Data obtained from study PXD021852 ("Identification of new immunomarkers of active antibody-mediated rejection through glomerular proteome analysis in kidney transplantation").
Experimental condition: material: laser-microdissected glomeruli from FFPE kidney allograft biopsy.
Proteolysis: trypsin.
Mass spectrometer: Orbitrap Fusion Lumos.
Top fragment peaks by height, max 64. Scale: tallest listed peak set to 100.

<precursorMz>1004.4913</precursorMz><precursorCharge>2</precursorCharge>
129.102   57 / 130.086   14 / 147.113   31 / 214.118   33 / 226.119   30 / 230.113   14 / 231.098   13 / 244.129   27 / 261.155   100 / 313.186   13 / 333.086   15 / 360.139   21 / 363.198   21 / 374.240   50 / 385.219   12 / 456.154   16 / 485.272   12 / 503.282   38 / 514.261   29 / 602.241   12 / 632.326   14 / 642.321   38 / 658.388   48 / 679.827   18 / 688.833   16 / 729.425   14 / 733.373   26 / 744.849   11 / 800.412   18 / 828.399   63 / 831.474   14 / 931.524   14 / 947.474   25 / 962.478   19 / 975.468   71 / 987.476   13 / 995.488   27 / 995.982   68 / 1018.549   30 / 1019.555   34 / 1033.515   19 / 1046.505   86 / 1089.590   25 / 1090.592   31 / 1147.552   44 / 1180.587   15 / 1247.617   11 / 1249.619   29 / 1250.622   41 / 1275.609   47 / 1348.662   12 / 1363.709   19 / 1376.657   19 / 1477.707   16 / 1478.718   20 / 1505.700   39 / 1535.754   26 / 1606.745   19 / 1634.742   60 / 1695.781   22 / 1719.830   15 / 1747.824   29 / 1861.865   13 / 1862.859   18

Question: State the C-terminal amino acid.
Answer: K = lysine.

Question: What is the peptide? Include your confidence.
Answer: REVEQWFATQTEELNK
Chance of being right: 99%

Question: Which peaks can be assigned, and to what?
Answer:
| m/z | ion |
|---|---|
| 129.102 | y1-H2O |
| 130.086 | y1-NH3 |
| 147.113 | y1 |
| 230.113 | int(TQ) |
| 231.098 | int(TE) |
| 244.129 | y2-NH3 |
| 261.155 | y2 |
| 360.139 | int(TEE) |
| 374.240 | y3 |
| 385.219 | b3 |
| 485.272 | y4-H2O |
| 503.282 | y4 |
| 514.261 | b4 |
| 632.326 | y5 |
| 642.321 | b5 |
| 679.827 | b11-H2O^2 |
| 688.833 | b11^2 |
| 733.373 | y6 |
| 828.399 | b6 |
| 947.474 | a7 |
| 962.478 | y8 |
| 975.468 | b7 |
| 995.488 | precursor-H2O^2 |
| 995.982 | precursor-NH3^2 |
| 1033.515 | y9 |
| 1046.505 | b8 |
| 1147.552 | b9 |
| 1180.587 | y10 |
| 1247.617 | a10 |
| 1275.609 | b10 |
| 1348.662 | y11-H2O |
| 1376.657 | b11 |
| 1477.707 | y12-NH3 |
| 1478.718 | y12-NH3 13C |
| 1505.700 | b12 |
| 1606.745 | y13-NH3 |
| 1634.742 | b13 |
| 1719.830 | a14 |
| 1747.824 | b14 |
| 1861.865 | b15 |
| 1862.859 | b15 13C |

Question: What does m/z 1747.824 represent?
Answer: Peak m/z 1747.824 -> b14: the first 14 residues (REVEQWFATQTEEL), charge 1+.

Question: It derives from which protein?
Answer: Keratin, type I cuticular Ha4 (KRT34, O76011), residues 241 to 256 (not unique: other genes encoding it, 2).

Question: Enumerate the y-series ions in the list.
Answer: y1, y2, y3, y4, y5, y6, y8, y9 and y10.